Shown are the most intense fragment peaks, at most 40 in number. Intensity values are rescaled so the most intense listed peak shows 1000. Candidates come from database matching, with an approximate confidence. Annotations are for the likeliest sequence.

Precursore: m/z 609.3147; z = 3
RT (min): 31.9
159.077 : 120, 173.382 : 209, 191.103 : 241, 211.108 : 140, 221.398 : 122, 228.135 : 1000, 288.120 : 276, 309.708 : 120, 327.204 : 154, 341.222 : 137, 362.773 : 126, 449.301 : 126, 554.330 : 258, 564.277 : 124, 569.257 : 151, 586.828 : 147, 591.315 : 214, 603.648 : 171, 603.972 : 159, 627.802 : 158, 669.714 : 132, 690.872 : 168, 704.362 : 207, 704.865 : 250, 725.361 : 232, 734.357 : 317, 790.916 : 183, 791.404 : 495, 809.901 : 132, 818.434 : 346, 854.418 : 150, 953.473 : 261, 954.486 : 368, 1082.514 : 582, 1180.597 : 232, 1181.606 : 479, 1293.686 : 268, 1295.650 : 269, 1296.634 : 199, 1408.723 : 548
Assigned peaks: y2 +AT = 191.103, b2 +VQ = 228.135, b3 +L = 341.222, b5 +NV = 554.330, b10 = 1181.606, b10++ = 591.315, b12++ +PE = 704.362, b14++ +LD = 818.434, y3-H2O = 288.120, y11-H2O++ = 627.802, y13-H2O++ = 734.357, y14-NH3++ = 791.404, b2-NH3 = 211.108, b14-NH3++ = 809.901, precursor-NH3+++ = 603.648, LNV internal = 327.204, b12++ isotope = 704.865
Call: VQLNVEEVRNPELDAT - leaning
Neutral mass: 1824.922 Da

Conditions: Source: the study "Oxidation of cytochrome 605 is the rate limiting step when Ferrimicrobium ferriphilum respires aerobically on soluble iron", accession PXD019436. Sample: Ferrimicrobium acidiphilum DSM 19497. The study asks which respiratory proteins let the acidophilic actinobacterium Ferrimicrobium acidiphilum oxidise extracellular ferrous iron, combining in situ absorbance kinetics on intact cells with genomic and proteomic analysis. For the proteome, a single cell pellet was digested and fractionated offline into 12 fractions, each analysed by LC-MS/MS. Recorded for this sample: strain: DSM 19497; material: cells. Digestion enzyme: trypsin. Instrument and fragmentation method: Orbitrap Fusion, HCD.